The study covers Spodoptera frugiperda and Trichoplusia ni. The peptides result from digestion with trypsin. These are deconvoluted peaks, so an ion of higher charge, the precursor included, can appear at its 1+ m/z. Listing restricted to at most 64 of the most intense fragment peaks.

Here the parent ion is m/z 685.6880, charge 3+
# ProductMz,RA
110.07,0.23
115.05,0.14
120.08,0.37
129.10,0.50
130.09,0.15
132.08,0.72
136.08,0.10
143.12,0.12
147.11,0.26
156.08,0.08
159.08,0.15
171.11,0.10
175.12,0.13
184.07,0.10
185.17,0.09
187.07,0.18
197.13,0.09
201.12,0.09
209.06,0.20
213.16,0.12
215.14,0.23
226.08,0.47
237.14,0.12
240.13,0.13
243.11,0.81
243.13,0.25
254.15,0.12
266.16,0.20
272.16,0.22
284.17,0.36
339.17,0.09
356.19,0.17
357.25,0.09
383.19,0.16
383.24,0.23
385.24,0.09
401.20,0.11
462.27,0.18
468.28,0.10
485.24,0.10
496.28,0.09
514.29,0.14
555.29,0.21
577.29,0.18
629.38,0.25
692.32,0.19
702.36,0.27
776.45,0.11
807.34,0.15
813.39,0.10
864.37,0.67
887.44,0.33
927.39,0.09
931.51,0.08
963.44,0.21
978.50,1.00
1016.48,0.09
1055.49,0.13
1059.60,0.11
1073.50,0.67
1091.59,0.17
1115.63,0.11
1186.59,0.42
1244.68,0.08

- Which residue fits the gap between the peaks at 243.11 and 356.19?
  Observed difference: 113.08. Matching residue: leucine or isoleucine (L/I). Residue mass: 113.08.

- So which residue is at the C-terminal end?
  That is lysine (K).

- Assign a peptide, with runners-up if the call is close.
  - NQIELTGIIGEGQFGDVHK (confident, 99%)

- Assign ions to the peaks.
  110.07 [H immonium], 120.08 [F immonium], 129.10 [y1-H2O], 130.09 [y1-NH3], 147.11 [y1], 226.08 [b2-NH3], 243.11 [b2], 254.15 [internal LTG-H2O], 266.16 [y2-H2O], 272.16 [internal LTG], 284.17 [y2], 339.17 [b3-NH3], 356.19 [b3], 383.24 [y3], 385.24 [internal LTGI], 401.20 [internal ELTG], 485.24 [b4], 555.29 [y5], 702.36 [y6], 813.39 [y7-NH3], 887.44 [y8], 1016.48 [y9], 1055.49 [y10-H2O], 1073.50 [y10], 1186.59 [y11]

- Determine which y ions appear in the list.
  y1, y2, y3, y5, y6, y8, y9, y10 and y11.

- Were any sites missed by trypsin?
  No missed cleavages.

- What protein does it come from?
  Focal adhesion kinase 1 isoform X10 (LOC118277302, A0A9R0DSI0, Spodoptera frugiperda), residues 568 to 586; the same sequence is also encoded elsewhere (other genes: 2).